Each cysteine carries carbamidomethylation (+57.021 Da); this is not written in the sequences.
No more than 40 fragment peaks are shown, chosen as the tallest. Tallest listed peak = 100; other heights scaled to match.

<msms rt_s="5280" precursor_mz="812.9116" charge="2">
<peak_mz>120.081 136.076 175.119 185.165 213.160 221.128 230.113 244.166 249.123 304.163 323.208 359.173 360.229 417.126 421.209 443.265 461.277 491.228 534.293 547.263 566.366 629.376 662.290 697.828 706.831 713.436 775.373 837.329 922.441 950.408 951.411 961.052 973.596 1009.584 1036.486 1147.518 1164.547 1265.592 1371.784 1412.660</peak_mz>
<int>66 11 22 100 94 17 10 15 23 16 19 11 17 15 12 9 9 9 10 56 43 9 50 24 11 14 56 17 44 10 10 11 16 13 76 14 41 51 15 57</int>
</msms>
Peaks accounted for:
175.12  y1 +R
304.16  y2 +E
547.26  y4 +GW
662.29  y5 +D
775.37  y6 +I
922.44  y7 +F
1036.49  y8 +N
1164.55  y9 +Q
1265.59  y10 +T
1412.66  y11 +F
706.83  y11^2
213.16  b2 +LV
360.23  b3 +F
461.28  b4 +T
1147.52  y9-NH3
697.83  y11-H2O^2
443.27  b4-H2O
185.17  a2
221.13  int FT-CO
230.11  int TQ
249.12  int FT
491.23  int FTQN
120.08  imm(F)
Ranked matches:
1. LVFTQNFIDGWER [confident]
Modifications: none
Molecular formula: C76H109N19O21
Calculated mass: 1623.8045 Da
Intensity explained: 78%
Taxon: Pristionchus pacificus
Residues the ladder does not order: L1-V2, G10-W11

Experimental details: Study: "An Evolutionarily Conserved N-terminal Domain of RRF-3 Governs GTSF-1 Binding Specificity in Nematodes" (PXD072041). Species listed for the study: Caenorhabditis briggsae and Pristionchus pacificus. Experimental condition: material: whole animals (gravid adults); genotype: wild type; treatment: IgG control (rabbit IgG); time: adult; extract: immunoprecipitation. Digestion enzyme: trypsin. Instrument: Q Exactive Plus, HCD.